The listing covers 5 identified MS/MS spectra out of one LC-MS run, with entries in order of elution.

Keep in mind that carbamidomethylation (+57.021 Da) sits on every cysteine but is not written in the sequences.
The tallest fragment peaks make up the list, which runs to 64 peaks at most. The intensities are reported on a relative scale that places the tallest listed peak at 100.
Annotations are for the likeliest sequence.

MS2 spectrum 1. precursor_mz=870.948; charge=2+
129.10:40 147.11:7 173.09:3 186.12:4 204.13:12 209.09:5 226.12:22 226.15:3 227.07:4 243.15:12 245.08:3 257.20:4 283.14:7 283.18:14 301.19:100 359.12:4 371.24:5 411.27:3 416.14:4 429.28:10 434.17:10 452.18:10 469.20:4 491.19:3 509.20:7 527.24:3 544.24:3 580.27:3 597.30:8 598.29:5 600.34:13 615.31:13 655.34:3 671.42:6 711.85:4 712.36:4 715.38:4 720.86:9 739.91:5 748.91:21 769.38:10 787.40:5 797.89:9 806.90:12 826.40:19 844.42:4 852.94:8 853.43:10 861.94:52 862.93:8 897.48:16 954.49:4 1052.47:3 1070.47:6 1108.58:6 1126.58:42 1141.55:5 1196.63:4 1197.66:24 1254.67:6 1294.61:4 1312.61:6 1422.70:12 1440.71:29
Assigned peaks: 147.11 (y1), 204.13 (y2), 301.19 (y3), 429.28 (y4), 600.34 (y6), 844.42 (y8), 1126.58 (y11), 1254.67 (y12), 748.91 (y14(2+)), 245.08 (b2), 359.12 (b3), 615.31 (b5), 712.36 (b6), 769.38 (b7), 897.48 (b8), 1141.55 (b10), 1312.61 (b12), 1440.71 (b13), 720.86 (b13(2+)), 797.89 (b15(2+)), 129.10 (y1-H2O), 186.12 (y2-H2O), 283.18 (y3-H2O), 411.27 (y4-H2O), 826.40 (y8-H2O), 954.49 (y9-H2O), 1108.58 (y11-H2O), 739.91 (y14-H2O(2+)), 227.07 (b2-H2O), 469.20 (b4-H2O), 597.30 (b5-H2O), 1294.61 (b12-H2O), 1422.70 (b13-H2O), 711.85 (b13-H2O(2+)), 861.94 (prec-H2O(2+)), 226.15 (internal KP), 243.15 (internal NK), 257.20 (internal KK), 371.24 (internal NKK), 416.14 (internal EDGN)
ID: EDNKKPGKEDGNKPGK (confident, 99%)
Chemical formula: C72H121N23O27
Precursor neutral mass: 1739.881 Da

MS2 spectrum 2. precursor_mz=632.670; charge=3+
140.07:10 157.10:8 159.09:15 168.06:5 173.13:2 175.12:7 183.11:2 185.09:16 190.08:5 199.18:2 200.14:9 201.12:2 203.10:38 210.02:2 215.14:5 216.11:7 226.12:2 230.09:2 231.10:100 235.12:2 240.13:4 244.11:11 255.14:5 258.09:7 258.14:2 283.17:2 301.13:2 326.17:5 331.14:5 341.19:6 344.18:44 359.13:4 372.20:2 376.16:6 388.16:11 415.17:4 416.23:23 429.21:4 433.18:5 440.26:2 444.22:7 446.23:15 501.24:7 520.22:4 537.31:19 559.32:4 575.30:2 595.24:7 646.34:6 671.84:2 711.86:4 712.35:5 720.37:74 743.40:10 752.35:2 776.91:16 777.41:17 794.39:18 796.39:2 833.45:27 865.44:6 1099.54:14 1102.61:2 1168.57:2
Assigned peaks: 175.12 (y1), 440.26 (y4), 537.31 (y5), 794.39 (y7), 865.44 (y8), 1099.54 (y10), 671.84 (y12(2+)), 720.37 (y13(2+)), 776.91 (y14(2+)), 833.45 (y15(2+)), 231.10 (b2), 344.18 (b3), 255.14 (y2-NH3), 711.86 (y13-NH3(2+)), 326.17 (b3-H2O), 203.10 (a2), 157.10 (internal PS-CO), 185.09 (internal PS), 230.09 (internal PC-CO), 235.12 (internal PH), 258.09 (internal PC), 341.19 (internal PSR), 575.30 (internal PSRPH), 646.34 (internal PSRPHA), 777.41 (y14(2+)+i)
ID: TELLPSRPHAPCPPAPR (confident, 99%)
Chemical formula: C83H134N26O23S
Precursor neutral mass: 1894.988 Da

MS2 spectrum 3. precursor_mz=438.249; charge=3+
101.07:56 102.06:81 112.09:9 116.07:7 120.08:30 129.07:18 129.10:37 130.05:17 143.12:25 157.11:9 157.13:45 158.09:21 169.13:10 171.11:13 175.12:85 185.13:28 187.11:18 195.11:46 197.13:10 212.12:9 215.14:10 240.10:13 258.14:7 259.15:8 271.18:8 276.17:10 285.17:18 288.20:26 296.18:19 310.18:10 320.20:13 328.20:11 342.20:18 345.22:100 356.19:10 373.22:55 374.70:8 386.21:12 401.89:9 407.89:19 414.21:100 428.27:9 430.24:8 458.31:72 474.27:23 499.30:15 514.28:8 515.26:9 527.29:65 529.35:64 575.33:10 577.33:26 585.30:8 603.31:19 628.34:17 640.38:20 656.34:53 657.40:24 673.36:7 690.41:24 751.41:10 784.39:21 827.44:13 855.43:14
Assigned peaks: 175.12 (y1), 288.20 (y2), 345.22 (y3), 458.31 (y4), 529.35 (y5), 657.40 (y6), 285.17 (b2), 414.21 (b3), 527.29 (b4), 656.34 (b5), 784.39 (b6), 855.43 (b7), 157.11 (y1-H2O), 158.09 (y1-NH3), 271.18 (y2-NH3), 328.20 (y3-NH3), 640.38 (y6-NH3), 386.21 (a3), 499.30 (a4), 628.34 (a5), 827.44 (a7), 143.12 (internal LG-CO), 157.13 (internal AL-CO), 171.11 (internal LG), 185.13 (internal AL), 101.07 (imm Q), 102.06 (imm E), 112.09 (imm R-NH3)
ID: RQELEQALGIR (confident, 99%)
Chemical formula: C55H97N19O18
Precursor neutral mass: 1311.725 Da

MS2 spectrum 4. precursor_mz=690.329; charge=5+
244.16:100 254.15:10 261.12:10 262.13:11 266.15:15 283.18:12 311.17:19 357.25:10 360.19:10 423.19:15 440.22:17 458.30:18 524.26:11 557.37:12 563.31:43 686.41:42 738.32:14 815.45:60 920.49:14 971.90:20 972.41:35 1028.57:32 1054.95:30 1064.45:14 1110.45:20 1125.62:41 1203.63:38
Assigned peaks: 244.16 (y2), 357.25 (y3), 458.30 (y4), 557.37 (y5), 686.41 (y6), 815.45 (y7), 1028.57 (y9), 1125.62 (y10), 563.31 (y10(2+)), 738.32 (b6), 1110.45 (b9), 971.90 (b16(2+)), 1054.95 (b18-H2O(2+)), 311.17 (internal VPN), 440.22 (internal PNVE), 972.41 (b16(2+)+i)
ID: GHREEEQEDLTKDMDEPSPVPNVEEVTLPK (probable, 90%)
Chemical formula: C145H231N39O56S
Precursor neutral mass: 3446.609 Da

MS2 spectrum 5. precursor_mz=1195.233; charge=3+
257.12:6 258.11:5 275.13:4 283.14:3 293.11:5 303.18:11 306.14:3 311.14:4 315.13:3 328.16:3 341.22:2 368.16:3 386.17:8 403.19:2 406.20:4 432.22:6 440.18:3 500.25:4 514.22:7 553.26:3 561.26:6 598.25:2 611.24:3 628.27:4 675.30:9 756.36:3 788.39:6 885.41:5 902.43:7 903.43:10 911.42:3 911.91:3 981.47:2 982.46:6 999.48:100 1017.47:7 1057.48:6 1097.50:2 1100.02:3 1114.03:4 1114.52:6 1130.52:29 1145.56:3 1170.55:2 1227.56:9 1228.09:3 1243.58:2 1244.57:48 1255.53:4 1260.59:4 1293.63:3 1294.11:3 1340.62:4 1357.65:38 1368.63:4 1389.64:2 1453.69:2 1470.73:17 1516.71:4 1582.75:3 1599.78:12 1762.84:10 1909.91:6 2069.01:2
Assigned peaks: 303.18 (y2), 432.22 (y3), 561.26 (y4), 675.30 (y5), 788.39 (y6), 902.43 (y7), 999.48 (y8), 500.25 (y8(2+)), 1130.52 (y9), 1244.57 (y10), 1357.65 (y11), 1470.73 (y12), 1599.78 (y13), 1762.84 (y14), 1909.91 (y15), 258.11 (b3), 386.17 (b4), 514.22 (b5), 628.27 (b6), 756.36 (b7), 903.43 (b8), 1017.47 (b9), 1145.56 (b10), 1260.59 (b11), 1516.71 (b13), 911.42 (b16(2+)), 1057.48 (b18(2+)), 1114.03 (b19(2+)), 981.47 (y8-H2O), 982.46 (y8-NH3), 1340.62 (y11-NH3), 1582.75 (y13-NH3), 368.16 (b4-H2O), 611.24 (b6-NH3), 885.41 (b8-H2O), 1243.58 (b11-NH3), 1389.64 (b24-H2O(2+)), 257.12 (internal QQ), 283.14 (internal FY-CO), 293.11 (internal YE), 306.14 (internal SAF), 311.14 (internal FY), 315.13 (internal DAQ), 328.16 (internal AQQ), 341.22 (internal ILN), 406.20 (internal YEI), 440.18 (internal FYE), 553.26 (internal FYEI), 1114.52 (b19(2+)+i)
ID: ADAQQNKFNKDQQSAFYEILNMPNLNEEQR (confident, 99%)
Chemical formula: C153H235N45O53S
Precursor neutral mass: 3582.677 Da

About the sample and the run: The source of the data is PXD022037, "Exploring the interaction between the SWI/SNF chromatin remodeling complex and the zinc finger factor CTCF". The origin of the sample is Homo sapiens. Lysates (±Benzonase) immunoprecipitated with anti-CTCF or IgG, protein A magnetic beads, on-bead reduction, alkylation and trypsin digestion; nanoLC C18 on Q Exactive, positive mode, data-dependent top 5 HCD; searched against SWI/SNF subunit database. Conditions of this sample: strain: WiT49; material: cell lysate immunoprecipitate; genotype: CTCF overexpression; treatment: anti-CTCF immunoprecipitation; lysate pretreatment: none. Cleavage enzyme: trypsin. The instrument was Q Exactive HF, and the fragmentation method was HCD.